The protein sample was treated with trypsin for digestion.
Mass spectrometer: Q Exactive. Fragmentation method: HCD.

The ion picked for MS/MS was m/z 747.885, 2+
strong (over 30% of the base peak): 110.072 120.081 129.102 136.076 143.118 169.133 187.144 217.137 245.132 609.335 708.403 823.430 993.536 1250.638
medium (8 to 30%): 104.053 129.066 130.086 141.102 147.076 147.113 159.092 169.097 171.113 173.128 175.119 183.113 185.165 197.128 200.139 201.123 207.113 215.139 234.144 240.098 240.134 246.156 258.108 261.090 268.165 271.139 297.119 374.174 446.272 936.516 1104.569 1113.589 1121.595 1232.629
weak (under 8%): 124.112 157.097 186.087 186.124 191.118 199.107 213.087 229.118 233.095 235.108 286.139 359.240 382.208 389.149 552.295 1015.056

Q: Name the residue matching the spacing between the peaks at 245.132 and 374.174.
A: The separation is 129.042, consistent with glutamate (E) at residue mass 129.043.

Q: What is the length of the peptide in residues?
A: 13 amino acid residues.

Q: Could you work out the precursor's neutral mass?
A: M = (m/z − 1.00728) × 2 = 1493.755 Da.

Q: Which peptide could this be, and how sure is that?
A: LMEQGIDVYSLAR
Estimated probability: 99%
Runners-up: -

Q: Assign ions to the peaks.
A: {"175.119": "y1", "246.156": "y2", "359.240": "y3", "446.272": "y4", "609.335": "y5", "708.403": "y6", "823.430": "y7", "936.516": "y8", "993.536": "y9", "1121.595": "y10", "1250.638": "y11", "245.132": "b2", "374.174": "b3", "1104.569": "y10-NH3", "552.295": "y10-H2O^2", "1232.629": "y11-H2O", "217.137": "a2", "143.118": "int. GI-CO", "171.113": "int. GI", "173.128": "int. SL-CO", "183.113": "int. SL-H2O", "186.087": "int. QG", "201.123": "int. SL", "229.118": "int. ID", "233.095": "int. ME-CO", "240.098": "int. EQ-H2O", "258.108": "int. EQ", "261.090": "int. ME", "286.139": "int. GID", "389.149": "int. MEQ", "104.053": "imm M", "136.076": "imm Y"}

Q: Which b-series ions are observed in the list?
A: b2 and b3.

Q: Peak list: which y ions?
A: y1, y2, y3, y4, y5, y6, y7, y8, y9, y10 and y11.

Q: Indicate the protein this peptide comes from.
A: Xanthine phosphoribosyltransferase (xpt, C7GE66), residues 168 to 180.

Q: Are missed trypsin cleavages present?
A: Zero.